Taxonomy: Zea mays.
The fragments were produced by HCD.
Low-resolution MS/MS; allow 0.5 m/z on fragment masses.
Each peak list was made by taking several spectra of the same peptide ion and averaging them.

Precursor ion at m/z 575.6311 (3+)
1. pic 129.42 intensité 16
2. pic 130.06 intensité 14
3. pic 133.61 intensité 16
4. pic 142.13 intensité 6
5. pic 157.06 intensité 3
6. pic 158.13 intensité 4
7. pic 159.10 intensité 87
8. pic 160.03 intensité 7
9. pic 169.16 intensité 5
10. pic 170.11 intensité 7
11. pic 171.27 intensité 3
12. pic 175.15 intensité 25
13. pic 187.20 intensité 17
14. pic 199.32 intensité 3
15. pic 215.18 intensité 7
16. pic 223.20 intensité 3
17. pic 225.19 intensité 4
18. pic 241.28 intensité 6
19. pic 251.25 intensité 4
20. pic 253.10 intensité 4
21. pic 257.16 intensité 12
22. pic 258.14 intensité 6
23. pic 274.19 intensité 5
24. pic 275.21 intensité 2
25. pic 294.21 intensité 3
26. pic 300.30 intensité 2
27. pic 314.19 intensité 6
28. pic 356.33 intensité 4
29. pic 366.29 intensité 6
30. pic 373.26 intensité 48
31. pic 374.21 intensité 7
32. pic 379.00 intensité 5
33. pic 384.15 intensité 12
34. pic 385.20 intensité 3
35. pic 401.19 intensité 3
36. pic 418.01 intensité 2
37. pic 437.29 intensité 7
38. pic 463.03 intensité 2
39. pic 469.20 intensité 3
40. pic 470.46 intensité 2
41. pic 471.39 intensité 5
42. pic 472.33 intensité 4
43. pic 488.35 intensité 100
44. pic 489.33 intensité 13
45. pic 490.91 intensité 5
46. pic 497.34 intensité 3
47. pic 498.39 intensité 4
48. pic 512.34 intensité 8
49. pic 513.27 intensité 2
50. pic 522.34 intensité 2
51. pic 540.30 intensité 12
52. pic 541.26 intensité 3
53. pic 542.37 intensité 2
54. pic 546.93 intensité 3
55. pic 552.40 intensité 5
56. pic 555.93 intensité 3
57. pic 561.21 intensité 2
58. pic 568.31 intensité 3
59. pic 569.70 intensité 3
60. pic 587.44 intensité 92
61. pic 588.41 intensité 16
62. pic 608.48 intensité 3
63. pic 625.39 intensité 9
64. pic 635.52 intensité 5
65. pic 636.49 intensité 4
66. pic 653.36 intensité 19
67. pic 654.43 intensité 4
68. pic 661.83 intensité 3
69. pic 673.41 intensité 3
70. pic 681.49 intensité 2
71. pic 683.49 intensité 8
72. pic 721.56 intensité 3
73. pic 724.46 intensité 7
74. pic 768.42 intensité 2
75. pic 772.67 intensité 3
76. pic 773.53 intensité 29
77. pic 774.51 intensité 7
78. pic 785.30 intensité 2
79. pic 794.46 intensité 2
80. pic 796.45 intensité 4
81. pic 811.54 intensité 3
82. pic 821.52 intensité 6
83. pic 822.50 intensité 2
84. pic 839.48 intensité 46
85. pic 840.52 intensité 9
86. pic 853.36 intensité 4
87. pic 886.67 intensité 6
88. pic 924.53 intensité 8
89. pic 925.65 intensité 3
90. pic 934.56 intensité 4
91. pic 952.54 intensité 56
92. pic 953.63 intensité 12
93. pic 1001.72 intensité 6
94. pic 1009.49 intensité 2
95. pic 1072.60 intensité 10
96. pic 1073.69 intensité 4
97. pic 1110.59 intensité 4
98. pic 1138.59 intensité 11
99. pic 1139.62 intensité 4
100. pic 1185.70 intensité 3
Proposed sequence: GVMDHIADLWVDVVR (high, 99%)
Modifications: none | Elemental formula: C77H121N21O22S | Explained intensity: 69% | Bonds covered: 10 of 14
Matched peaks:
* 158.13 = y1-NH3
* 159.10 = Imm-W
* 175.15 = y1
* 187.20 = y3^2+
* 257.16 = y2-NH3
* 274.19 = y2
* 356.33 = y3-NH3
* 373.26 = y3
* 374.21 = y3 isotope
* 488.35 = y4
* 489.33 = y4 isotope
* 540.30 = b5
* 541.26 = b5 isotope
* 587.44 = y5
* 588.41 = y5 isotope
* 625.39 = a6
* 653.36 = b6
* 654.43 = b6 isotope
* 724.46 = b7
* 773.53 = y6
* 774.51 = y6 isotope
* 839.48 = b8
* 840.52 = b8 isotope
* 886.67 = y7
* 924.53 = a9
* 952.54 = b9
* 953.63 = b9 isotope
* 1072.60 = y9
* 1073.69 = y9 isotope
* 1138.59 = b10
* 1139.62 = b10 isotope
* 1185.70 = y10